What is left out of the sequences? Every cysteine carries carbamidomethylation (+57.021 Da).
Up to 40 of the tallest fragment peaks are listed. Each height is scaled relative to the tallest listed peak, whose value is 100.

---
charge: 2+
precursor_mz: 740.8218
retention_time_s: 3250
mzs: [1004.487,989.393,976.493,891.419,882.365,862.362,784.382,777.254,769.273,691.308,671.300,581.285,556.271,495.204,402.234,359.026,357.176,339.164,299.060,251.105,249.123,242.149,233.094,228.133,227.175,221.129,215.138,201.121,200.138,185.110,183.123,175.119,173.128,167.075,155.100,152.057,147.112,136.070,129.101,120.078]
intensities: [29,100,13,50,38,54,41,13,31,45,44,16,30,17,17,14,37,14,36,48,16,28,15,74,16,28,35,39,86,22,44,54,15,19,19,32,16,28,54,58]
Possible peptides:
  LVHDS[+79.9663]LEDLQMT (leaning)
Measured neutral mass: 1479.629 Da
Annotation: 233.094 y2-H2O | 251.105 y2 | 495.204 b8++ | 891.419 b8-H3PO4 | 989.393 b8 | 1004.487 b9-H3PO4

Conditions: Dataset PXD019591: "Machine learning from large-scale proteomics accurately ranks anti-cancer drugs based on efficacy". The sample under study is from Homo sapiens. Cleaved with trypsin. The data come from Q Exactive Plus.